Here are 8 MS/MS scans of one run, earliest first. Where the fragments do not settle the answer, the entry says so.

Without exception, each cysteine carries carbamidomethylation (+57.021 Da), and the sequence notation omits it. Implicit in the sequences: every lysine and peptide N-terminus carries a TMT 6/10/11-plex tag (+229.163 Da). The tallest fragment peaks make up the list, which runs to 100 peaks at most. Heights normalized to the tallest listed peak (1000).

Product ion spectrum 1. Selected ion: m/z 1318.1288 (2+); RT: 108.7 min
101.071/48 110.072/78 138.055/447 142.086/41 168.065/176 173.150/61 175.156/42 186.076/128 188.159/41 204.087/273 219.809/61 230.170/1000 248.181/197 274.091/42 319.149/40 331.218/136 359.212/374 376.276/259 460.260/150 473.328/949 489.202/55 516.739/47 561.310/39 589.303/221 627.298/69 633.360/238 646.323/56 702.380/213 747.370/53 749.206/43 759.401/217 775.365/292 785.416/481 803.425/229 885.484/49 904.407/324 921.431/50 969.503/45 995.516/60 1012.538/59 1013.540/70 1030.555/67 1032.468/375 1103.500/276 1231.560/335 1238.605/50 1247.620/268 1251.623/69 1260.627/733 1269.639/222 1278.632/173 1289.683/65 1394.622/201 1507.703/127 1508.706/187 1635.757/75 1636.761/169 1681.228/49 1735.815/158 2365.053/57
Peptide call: ETEGEEQAQYLQVTS[Phospho]CPK 95%
Chemical formula: C103[13C]8H178N25[15N]2O42PS
Matched intensity: 56%
Source protein: Potassium voltage-gated channel subfamily A member 2 (Kcna2, P63141)
Taxon: Mus musculus
Stretches of unproven order: V13-S15
Identified fragments: 376.276 = y1 +K, 473.328 = y2 +P, 633.360 = y3 +C, 359.212 = b1 +E, 460.260 = b2 +T, 589.303 = b3 +E, 646.323 = b4 +G, 775.365 = b5 +E, 904.407 = b6 +E, 1032.468 = b7 +Q, 1103.500 = b8 +A, 1231.560 = b9 +Q, 1394.622 = b10 +Y, 1507.703 = b11 +L, 1635.757 = b12 +Q, 702.380 = y4-H3PO4, 803.425 = y5-H3PO4, 1030.555 = y7-H3PO4, 331.218 = a1, 561.310 = a3, 747.370 = a5, 101.071 = immonium Q, 230.170 = whole tag, 1508.706 = b11 13C

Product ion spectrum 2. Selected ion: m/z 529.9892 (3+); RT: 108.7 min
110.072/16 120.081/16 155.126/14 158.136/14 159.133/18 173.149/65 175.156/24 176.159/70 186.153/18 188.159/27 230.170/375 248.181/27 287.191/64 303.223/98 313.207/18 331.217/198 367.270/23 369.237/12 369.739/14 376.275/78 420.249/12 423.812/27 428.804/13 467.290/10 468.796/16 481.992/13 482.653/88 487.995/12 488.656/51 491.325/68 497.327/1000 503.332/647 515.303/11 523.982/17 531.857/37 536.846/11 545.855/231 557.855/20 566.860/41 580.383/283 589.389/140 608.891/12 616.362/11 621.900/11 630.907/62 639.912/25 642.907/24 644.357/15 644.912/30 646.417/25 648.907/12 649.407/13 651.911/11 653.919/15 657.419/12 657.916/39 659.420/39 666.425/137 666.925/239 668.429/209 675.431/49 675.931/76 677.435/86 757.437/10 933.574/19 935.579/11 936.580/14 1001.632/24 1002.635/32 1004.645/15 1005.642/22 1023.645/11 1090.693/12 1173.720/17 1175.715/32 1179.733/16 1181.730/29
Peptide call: TPS[Phospho]FLKK 98%
Chemical formula: C63[13C]12H126N12[15N]3O19P
Matched intensity: 41%
Stretches of unproven order: P2-F4
Identified fragments: 376.275 = y1 +K, 367.270 = y2²⁺ +K, 423.812 = y3²⁺ +L, 331.217 = b1 +T, 531.857 = y5-H3PO4²⁺, 580.383 = y6-H3PO4²⁺, 644.357 = b4-H3PO4, 757.437 = b5-H3PO4, 557.855 = b6-H3PO4²⁺, 303.223 = a1, 497.327 = precursor-H3PO4³⁺, 523.982 = precursor-H2O³⁺, 120.081 = immonium F, 230.170 = whole tag

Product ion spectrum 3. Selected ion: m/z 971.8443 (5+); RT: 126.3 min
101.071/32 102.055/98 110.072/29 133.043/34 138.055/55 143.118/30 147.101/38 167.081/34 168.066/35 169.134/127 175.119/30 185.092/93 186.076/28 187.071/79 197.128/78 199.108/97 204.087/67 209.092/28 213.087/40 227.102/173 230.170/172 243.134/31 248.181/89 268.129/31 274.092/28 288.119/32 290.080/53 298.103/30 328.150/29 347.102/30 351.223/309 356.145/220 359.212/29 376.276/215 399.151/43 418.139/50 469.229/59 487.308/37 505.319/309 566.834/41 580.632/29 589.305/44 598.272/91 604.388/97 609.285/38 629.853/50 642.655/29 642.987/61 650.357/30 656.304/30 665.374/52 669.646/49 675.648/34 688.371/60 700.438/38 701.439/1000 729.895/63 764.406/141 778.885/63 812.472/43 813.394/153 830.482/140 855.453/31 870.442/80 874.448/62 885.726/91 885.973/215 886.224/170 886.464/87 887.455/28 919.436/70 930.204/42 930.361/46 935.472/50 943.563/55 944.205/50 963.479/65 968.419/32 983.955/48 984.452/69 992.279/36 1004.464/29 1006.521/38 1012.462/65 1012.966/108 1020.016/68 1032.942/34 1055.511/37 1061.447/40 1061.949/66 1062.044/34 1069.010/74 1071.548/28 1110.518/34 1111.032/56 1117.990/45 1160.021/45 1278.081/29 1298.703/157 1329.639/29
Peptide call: ETEVSKGS[Phospho]AES[Phospho]PDEGITTTEGEGECEQTPEELEPVEK 85%; alternatively ETEVS[Phospho]KGSAES[Phospho]PDEGITTTEGEGECEQTPEELEPVEK 10%
Same sequence; the site is what is uncertain.
Chemical formula: C187[13C]12H321N44[15N]3O86P2S
Matched intensity: 70%
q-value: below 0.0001
Source protein: Microtubule-associated protein 1B (Map1b, P14873)
Taxon: Mus musculus
Stretches of unproven order: T2-E3, S5-K6, G7-E10, S11-D13, T17-E26, Q27-T28, P29-E31
Identified fragments, taking the likeliest candidate: 376.276 = y1 +K, 505.319 = y2 +E, 604.388 = y3 +V, 701.439 = y4 +P, 351.223 = y4²⁺, 830.482 = y5 +E, 943.563 = y6 +L, 1298.703 = y9 +PEE, 764.406 = y11²⁺ +QT, 359.212 = b1 +E, 589.305 = b3 +TE, 688.371 = b4 +V, 566.834 = b6²⁺ +SK, 778.885 = b10²⁺, 968.419 = b13²⁺ +S[Phospho]PD, 1032.942 = b14²⁺ +E, 1061.447 = b15²⁺ +G, 1117.990 = b16²⁺ +I, 487.308 = y2-H2O, 812.472 = y5-H2O, 629.853 = b8-H3PO4²⁺, 665.374 = b9-H3PO4²⁺, 729.895 = b10-H3PO4²⁺, 813.394 = b11-H3PO4²⁺, 919.436 = b13-H3PO4²⁺, 983.955 = b14-H3PO4²⁺, 1012.462 = b15-H3PO4²⁺, 1069.010 = b16-H3PO4²⁺, 169.134 = int PV-CO, 185.092 = int PD-CO, 187.071 = int EG, 197.128 = int PV, 199.108 = int TP, 209.092 = int PE-H2O, 213.087 = int PD, 227.102 = int PE, 243.134 = int EL, 288.119 = int TEG, 290.080 = int EC, 328.150 = int TPE, 347.102 = int GEC, 356.145 = int PEE, 399.151 = int PDEG, 418.139 = int CEQ, 469.229 = int PEEL, 598.272 = int PEELE, 101.071 = immonium Q, 102.055 = immonium E, 133.043 = immonium C(cam), 230.170 = whole tag, 984.452 = b14-H3PO4²⁺ 13C, 1012.966 = b15-H3PO4²⁺ 13C, 1061.949 = b15²⁺ 13C

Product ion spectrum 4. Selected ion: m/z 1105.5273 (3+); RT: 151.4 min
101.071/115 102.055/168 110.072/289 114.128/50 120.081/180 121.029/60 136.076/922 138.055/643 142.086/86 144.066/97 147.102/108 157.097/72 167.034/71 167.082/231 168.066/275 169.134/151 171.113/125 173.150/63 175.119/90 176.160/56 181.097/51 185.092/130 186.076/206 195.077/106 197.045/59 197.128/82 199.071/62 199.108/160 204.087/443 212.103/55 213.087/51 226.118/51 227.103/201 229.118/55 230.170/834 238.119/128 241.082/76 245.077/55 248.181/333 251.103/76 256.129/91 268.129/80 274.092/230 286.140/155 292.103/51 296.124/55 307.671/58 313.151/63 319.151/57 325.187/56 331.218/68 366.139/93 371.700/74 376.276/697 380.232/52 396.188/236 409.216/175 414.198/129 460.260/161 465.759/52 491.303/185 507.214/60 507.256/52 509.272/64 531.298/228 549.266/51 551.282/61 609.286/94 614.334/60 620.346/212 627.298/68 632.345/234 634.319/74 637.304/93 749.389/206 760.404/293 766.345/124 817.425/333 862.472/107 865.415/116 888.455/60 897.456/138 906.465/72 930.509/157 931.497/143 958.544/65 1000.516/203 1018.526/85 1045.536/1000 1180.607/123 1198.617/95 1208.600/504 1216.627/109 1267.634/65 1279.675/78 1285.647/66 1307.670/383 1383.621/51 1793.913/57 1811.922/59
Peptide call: TEATQGLDYVPSAGTIS[Phospho]PTSS[Phospho]LEEDK 85%; alternatively TEATQGLDYVPSAGTIS[Phospho]PTS[Phospho]SLEEDK 5%
Same sequence; the site is what is uncertain.
Chemical formula: C130[13C]8H224N30[15N]2O57P2
Matched intensity: 50%
Source protein: Microtubule-associated protein 1A (Map1a, Q9QYR6)
Taxon: Mus musculus
Stretches of unproven order: P11-S21
Identified fragments, taking the likeliest candidate: 376.276 = y1 +K, 491.303 = y2 +D, 620.346 = y3 +E, 749.389 = y4 +E, 862.472 = y5 +L, 331.218 = b1 +T, 460.260 = b2 +E, 531.298 = b3 +A, 632.345 = b4 +T, 760.404 = b5 +Q, 817.425 = b6 +G, 930.509 = b7 +L, 1045.536 = b8 +D, 1208.600 = b9 +Y, 1307.670 = b10 +V, 931.497 = y6-H3PO4, 1018.526 = y7-H3PO4, 1216.627 = y9-H3PO4, 1383.621 = y10-H3PO4, 614.334 = b4-H2O, 1180.607 = a9, 1279.675 = a10, 238.119 = int PSA-H2O, 256.129 = int PSA, 286.140 = int GLD, 313.151 = int PSAG, 414.198 = int QGLD, 101.071 = immonium Q, 102.055 = immonium E, 136.076 = immonium Y, 230.170 = whole tag

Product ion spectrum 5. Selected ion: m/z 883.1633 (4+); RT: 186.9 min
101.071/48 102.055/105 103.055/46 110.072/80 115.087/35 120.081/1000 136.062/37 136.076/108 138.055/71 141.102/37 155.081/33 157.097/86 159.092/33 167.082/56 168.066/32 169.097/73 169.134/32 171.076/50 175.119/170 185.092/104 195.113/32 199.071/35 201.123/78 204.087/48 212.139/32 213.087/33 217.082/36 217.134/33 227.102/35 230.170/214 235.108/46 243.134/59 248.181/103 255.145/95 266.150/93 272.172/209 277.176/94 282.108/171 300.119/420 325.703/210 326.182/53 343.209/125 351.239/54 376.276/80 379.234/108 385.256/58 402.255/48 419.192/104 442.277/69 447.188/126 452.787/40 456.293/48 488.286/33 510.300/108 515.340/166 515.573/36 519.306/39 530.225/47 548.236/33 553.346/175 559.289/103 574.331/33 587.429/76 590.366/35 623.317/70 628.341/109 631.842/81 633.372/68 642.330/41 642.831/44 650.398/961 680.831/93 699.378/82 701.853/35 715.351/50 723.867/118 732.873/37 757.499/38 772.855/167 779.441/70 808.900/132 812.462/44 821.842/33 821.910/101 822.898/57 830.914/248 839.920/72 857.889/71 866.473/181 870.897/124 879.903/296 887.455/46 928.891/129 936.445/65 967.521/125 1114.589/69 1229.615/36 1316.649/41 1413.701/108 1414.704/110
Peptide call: KTS[Phospho]FDQDS[Phospho]DVDIFPSDFTSEPPALPR 60%; alternatively KT[Phospho]SFDQDS[Phospho]DVDIFPSDFTSEPPALPR 35%
Same sequence; the site is what is uncertain.
Source protein: DNA topoisomerase 2-beta (Top2b, Q64511)
Taxon: Mus musculus
Identified fragments, taking the likeliest candidate: 175.119 = y1 +R, 272.172 = y2 +P, 385.256 = y3 +L, 456.293 = y4 +A, 553.346 = y5 +P, 277.176 = y5²⁺, 650.398 = y6 +P, 325.703 = y6²⁺, 779.441 = y7 +E, 866.473 = y8 +S, 967.521 = y9 +T, 1114.589 = y10 +F, 1229.615 = y11 +D, 1316.649 = y12 +S, 1413.701 = y13 +P, 587.429 = b1 +K, 559.289 = b5²⁺, 623.317 = b6²⁺ +Q, 680.831 = b7²⁺ +D, 821.842 = b9²⁺ +S[Phospho]D, 928.891 = b11²⁺ +VD, 255.145 = y2-NH3, 633.372 = y6-NH3, 757.499 = b3-H3PO4, 452.787 = b4-H3PO4²⁺, 510.300 = b5-H3PO4²⁺, 574.331 = b6-H3PO4²⁺, 631.842 = b7-H3PO4²⁺, 772.855 = b9-H3PO4²⁺, 879.903 = b11-H3PO4²⁺, 936.445 = b12-H3PO4²⁺, 141.102 = int PA-CO, 157.097 = int PS-CO, 167.082 = int PS-H2O, 169.097 = int PA, 185.092 = int PS, 195.113 = int PP, 199.071 = int SE-H2O, 217.082 = int SE, 227.102 = int EP, 266.150 = int PPA, 282.108 = int PSD-H2O, 300.119 = int PSD, 379.234 = int PPAL, 447.188 = int FPSD, 548.236 = int PSDFT, 101.071 = immonium Q, 102.055 = immonium E, 120.081 = immonium F, 230.170 = whole tag, 1414.704 = y13 13C

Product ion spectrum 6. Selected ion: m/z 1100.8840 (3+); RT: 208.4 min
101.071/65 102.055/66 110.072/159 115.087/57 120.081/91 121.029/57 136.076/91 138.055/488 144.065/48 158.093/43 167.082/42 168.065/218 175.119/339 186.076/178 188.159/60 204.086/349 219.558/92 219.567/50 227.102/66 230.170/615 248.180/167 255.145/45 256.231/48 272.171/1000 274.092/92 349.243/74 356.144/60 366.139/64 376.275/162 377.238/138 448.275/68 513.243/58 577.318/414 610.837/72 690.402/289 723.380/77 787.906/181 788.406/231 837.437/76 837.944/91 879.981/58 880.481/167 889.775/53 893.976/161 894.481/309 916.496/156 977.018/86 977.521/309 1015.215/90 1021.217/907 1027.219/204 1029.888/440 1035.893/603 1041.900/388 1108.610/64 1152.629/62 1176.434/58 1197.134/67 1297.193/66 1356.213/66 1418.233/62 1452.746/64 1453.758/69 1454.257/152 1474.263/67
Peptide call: FAELPEFRPEEVLPS[Phospho]PTLQSLATS[Phospho]PR 55%; alternatively FAELPEFRPEEVLPS[Phospho]PTLQS[Phospho]LATSPR 20%; alternatively FAELPEFRPEEVLPS[Phospho]PT[Phospho]LQSLATSPR 5%
Same sequence; the site is what is uncertain.
Source protein: Protein capicua homolog (Cic, Q924A2)
Taxon: Mus musculus
Identified fragments, taking the likeliest candidate: 175.119 = y1 +R, 272.171 = y2 +P, 377.238 = b1 +F, 448.275 = b2 +A, 577.318 = b3 +E, 690.402 = b4 +L, 916.496 = b6 +PE, 723.380 = b10²⁺, 787.906 = b11²⁺ +E, 837.437 = b12²⁺ +V, 893.976 = b13²⁺ +L, 158.093 = y1-NH3, 255.145 = y2-NH3, 1152.629 = y11-H3PO4, 977.018 = b15-H3PO4²⁺, 349.243 = a1, 356.144 = int PEE, 101.071 = immonium Q, 102.055 = immonium E, 120.081 = immonium F, 230.170 = whole tag, 788.406 = b11²⁺ 13C, 837.944 = b12²⁺ 13C, 894.481 = b13²⁺ 13C

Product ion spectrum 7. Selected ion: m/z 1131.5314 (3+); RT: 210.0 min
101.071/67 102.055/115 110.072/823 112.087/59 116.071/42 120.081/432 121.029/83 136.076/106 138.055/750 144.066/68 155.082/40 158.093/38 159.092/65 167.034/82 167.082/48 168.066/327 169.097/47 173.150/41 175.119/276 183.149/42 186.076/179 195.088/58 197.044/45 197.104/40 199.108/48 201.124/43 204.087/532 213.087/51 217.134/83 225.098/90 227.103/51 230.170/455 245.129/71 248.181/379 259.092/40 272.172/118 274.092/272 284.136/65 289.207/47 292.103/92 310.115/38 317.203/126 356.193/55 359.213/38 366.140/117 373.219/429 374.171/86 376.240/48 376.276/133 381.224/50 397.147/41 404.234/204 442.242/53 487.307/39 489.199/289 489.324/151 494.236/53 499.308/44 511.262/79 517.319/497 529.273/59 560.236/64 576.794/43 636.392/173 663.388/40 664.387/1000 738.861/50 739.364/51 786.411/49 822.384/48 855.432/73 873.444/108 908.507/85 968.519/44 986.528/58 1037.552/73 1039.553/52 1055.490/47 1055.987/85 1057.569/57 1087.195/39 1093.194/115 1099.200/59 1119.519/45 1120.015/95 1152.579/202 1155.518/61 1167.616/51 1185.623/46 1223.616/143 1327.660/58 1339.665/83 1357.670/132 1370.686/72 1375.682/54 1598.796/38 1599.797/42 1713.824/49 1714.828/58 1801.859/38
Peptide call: SSLFPFEDAFLDDSHGDQALSSGLSS[Phospho]PTR 95%
Chemical formula: C142[13C]4H220N36[15N]O54P
Matched intensity: 60%
Source protein: Cytoplasmic polyadenylation element-binding protein 3 (Cpeb3, Q7TN99)
Taxon: Mus musculus
Stretches of unproven order: P5-F6, L11-D12, S14-D17, A19-S26, P27-T28
Identified fragments: 175.119 = y1 +R, 373.219 = y3 +PT, 317.203 = b1 +S, 404.234 = b2 +S, 517.319 = b3 +L, 664.387 = b4 +F, 908.507 = b6 +PF, 1037.552 = b7 +E, 1152.579 = b8 +D, 1223.616 = b9 +A, 1370.686 = b10 +F, 1598.796 = b12 +LD, 1713.824 = b13 +D, 1055.490 = b17²⁺, 1119.519 = b18²⁺ +Q, 158.093 = y1-NH3, 356.193 = y3-NH3, 442.242 = y4-H3PO4, 529.273 = y5-H3PO4, 786.411 = y8-H3PO4, 873.444 = y9-H3PO4, 986.528 = y10-H3PO4, 1057.569 = y11-H3PO4, 1185.623 = y12-H3PO4, 1357.670 = y14-H3PO4, 499.308 = b3-H2O, 289.207 = a1, 376.240 = a2, 489.324 = a3, 636.392 = a4, 195.088 = int HG, 197.104 = int SH-CO, 199.108 = int PT, 201.124 = int SL, 217.134 = int FP-CO, 225.098 = int SH, 245.129 = int FP, 310.115 = int HGD, 374.171 = int PFE, 397.147 = int DSHG, 489.199 = int PFED, 560.236 = int PFEDA, 101.071 = immonium Q, 102.055 = immonium E, 110.072 = immonium H, 112.087 = immonium R-NH3, 120.081 = immonium F, 230.170 = whole tag, 1055.987 = b17²⁺ 13C, 1120.015 = b18²⁺ 13C, 1599.797 = b12 13C, 1714.828 = b13 13C

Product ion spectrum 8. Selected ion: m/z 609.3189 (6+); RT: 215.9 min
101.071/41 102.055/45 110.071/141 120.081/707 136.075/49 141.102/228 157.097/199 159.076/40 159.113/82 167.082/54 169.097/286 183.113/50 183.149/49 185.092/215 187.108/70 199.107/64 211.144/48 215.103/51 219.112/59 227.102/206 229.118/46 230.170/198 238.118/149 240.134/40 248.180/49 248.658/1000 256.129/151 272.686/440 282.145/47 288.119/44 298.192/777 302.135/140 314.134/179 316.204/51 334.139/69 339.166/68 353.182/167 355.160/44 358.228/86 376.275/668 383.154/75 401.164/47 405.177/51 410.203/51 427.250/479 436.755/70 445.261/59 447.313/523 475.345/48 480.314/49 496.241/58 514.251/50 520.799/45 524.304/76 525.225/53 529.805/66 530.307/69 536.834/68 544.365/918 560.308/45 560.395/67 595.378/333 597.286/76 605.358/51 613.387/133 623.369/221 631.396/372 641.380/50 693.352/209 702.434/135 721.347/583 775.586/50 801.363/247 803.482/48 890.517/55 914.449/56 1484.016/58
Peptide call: GAS[Phospho]PVPESSLTADLLSVDAFAAPSPASTASPAK 90%
Chemical formula: C152[13C]8H259N36[15N]2O56P
Matched intensity: 71%
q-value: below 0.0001
Source protein: Clathrin coat assembly protein AP180 (Snap91, Q61548)
Taxon: Mus musculus
Stretches of unproven order: G1-A2, P4-V5, P6-S24, P25-A26
Identified fragments: 376.275 = y1 +K, 447.313 = y2 +A, 544.365 = y3 +P, 272.686 = y3²⁺, 631.396 = y4 +S, 316.204 = y4²⁺, 702.434 = y5 +A, 803.482 = y6 +T, 890.517 = y7 +S, 529.805 = y9²⁺ +PA, 358.228 = b2 +GA, 525.225 = b3 +S[Phospho], 721.347 = b5 +PV, 613.387 = y4-H2O, 436.755 = y7-H2O²⁺, 520.799 = y9-H2O²⁺, 427.250 = b3-H3PO4, 524.304 = b4-H3PO4, 623.369 = b5-H3PO4, 693.352 = a5, 141.102 = int AP-CO, 157.097 = int PS-CO, 159.076 = int AS, 159.113 = int SV-CO, 167.082 = int PS-H2O, 169.097 = int AP, 185.092 = int PS, 187.108 = int SV, 199.107 = int PE-CO, 215.103 = int VD, 219.112 = int AF, 227.102 = int PE, 229.118 = int DL, 238.118 = int APS-H2O, 240.134 = int AAP, 256.129 = int APS, 282.145 = int PSP, 288.119 = int TAD, 302.135 = int SVD, 314.134 = int PES, 334.139 = int DAF, 353.182 = int APSP, 401.164 = int PESS, 405.177 = int DAFA, 514.251 = int PESSL, 597.286 = int PVPESS, 102.055 = immonium E, 120.081 = immonium F, 230.170 = whole tag, 530.307 = y9²⁺ 13C

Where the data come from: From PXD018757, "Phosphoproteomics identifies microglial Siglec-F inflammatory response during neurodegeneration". The analysed material came from Mus musculus. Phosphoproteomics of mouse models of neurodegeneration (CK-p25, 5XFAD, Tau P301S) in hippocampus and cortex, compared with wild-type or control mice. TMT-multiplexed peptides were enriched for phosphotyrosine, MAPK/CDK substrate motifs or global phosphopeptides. Conditions of this sample: method: TMT labelled, phosphopeptide enrichment, LC-MS/MS. Proteins were proteolysed with trypsin. The spectra were recorded with HCD fragmentation.